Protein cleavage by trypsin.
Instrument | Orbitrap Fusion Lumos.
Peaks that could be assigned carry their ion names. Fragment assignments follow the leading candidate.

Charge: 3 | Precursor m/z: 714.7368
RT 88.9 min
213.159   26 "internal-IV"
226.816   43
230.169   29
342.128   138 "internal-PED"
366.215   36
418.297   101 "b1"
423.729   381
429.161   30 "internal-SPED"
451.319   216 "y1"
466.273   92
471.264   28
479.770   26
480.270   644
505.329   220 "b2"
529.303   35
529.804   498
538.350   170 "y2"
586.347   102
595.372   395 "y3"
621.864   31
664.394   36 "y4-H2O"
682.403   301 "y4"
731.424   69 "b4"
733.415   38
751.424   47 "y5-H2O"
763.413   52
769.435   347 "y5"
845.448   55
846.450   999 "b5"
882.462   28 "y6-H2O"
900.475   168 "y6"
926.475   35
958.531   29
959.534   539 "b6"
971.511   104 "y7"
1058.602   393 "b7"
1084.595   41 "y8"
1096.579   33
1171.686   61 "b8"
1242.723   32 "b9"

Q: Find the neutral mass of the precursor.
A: The neutral mass is 2141.189 Da, from (m/z − 1.00728) × 3.

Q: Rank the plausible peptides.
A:
1) [TMTpro]-ISPEDIVIAMSSGSK[TMTpro] (confidence 99%)

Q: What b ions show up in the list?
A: b1, b2, b4, b5, b6, b7, b8 and b9.

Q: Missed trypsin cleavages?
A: Missed cleavages: none.

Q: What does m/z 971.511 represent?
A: m/z 971.511 = y7; the last 7 residues (AMSSGSK), charge 1+.

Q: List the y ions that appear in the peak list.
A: y1, y2, y3, y4, y5, y6, y7 and y8.